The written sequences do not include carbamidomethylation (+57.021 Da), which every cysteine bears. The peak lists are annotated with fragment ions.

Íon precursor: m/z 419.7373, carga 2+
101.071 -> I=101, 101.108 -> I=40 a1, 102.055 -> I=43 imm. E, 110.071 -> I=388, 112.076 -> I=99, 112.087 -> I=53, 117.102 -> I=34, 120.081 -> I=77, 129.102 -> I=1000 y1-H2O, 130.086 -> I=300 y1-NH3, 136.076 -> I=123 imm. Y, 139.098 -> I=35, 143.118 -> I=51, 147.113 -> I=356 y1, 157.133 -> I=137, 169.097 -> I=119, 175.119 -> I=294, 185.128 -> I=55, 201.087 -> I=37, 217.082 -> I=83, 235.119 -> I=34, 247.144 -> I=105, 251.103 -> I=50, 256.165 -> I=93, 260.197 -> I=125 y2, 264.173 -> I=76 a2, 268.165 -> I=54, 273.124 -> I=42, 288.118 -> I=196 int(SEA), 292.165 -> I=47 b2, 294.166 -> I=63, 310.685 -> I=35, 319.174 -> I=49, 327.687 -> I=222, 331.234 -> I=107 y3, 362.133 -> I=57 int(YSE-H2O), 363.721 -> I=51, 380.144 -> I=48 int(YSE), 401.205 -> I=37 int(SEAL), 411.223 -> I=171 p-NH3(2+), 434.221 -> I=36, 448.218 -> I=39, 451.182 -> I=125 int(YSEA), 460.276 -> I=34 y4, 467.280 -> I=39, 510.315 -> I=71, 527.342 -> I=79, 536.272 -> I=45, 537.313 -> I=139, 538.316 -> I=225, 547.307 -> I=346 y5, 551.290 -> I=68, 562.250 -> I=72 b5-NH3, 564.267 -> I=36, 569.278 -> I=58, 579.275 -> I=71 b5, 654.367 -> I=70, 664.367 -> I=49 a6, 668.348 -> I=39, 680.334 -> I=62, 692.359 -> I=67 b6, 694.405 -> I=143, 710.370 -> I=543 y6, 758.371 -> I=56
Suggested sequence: KYSEALK
Probability correct: 99%
Modified residues: none | Chemical formula: C38H63N9O12 | Theoretical neutral mass: 837.4596 Da | Error: +0.5 ppm | Measured neutral mass: 837.460 Da | Specificity: one end was not made by the enzyme

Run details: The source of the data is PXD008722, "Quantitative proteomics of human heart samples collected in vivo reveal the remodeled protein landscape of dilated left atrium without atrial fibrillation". Species: Homo sapiens. Recorded for this sample: material: right atrium biopsy; clinical group: mitral valve regurgitation; fraction: 2. Proteolytic enzyme: trypsin. MS/MS on Q Exactive, fragmentation by HCD.